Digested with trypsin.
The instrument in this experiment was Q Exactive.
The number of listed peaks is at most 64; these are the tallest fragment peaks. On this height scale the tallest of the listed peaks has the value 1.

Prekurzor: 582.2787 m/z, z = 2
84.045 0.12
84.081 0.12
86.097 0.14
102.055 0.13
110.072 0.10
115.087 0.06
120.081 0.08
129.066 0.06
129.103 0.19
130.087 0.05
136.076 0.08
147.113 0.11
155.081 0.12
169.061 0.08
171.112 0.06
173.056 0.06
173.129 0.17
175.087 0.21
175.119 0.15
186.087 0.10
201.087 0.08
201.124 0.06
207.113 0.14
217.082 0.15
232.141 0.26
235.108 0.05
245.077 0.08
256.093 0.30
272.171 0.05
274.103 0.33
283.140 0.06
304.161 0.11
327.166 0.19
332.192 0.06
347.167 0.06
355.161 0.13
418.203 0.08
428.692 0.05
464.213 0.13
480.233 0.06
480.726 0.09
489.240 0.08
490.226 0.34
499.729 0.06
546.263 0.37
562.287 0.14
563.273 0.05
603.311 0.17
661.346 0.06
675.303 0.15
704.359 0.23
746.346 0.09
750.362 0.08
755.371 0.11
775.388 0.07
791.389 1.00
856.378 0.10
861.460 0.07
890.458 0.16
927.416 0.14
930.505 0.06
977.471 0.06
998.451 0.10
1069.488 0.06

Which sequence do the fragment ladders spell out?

A precursor at m/z 582.2787 with charge 2+ means a neutral mass of 1162.543 Da.

From the C-terminus, the y series, with water plus one proton (19.018) as its origin:
y1 175.119: +156.101 = R
y2 304.161: +129.042 = E
y? 490.226: +186.065 = a gap that fits W, or A + D, or E + G (order open)
y? 603.311: +113.085 = L/I
y? 704.359: +101.048 = T
y? 791.389: +87.030 = S
y? 890.458: +99.069 = V
Remaining mass between the last y ion and MH+: 273.09 = a gap that fits S + W (order open)

b series, N-terminal end first, starting from the mass of a proton (1.007):
b2 173.056: +172.049 = a gap that fits D + G (order open)
b3 274.103: +101.047 = T

The steps fix (172.049 Da)TVSTL(186.065 Da)ER, where a mass stands for residues that they leave open. Each L may be isoleucine.

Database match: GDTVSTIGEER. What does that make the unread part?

- GD: calculated 172.048, observed 172.049
- GE: calculated 186.064, observed 186.065
Its calculated mass is 1162.547 Da, and the precursor gives 1162.543.

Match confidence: very high
Fragment annotation:
84.045	E-H2O immonium
86.097	L/I immonium
102.055	E immonium
173.056	b2
175.119	y1
256.093	b3-H2O
274.103	b3
304.161	y2
355.161	b4-H2O
490.226	y4
603.311	y5
704.359	y6
791.389	y7
890.458	y8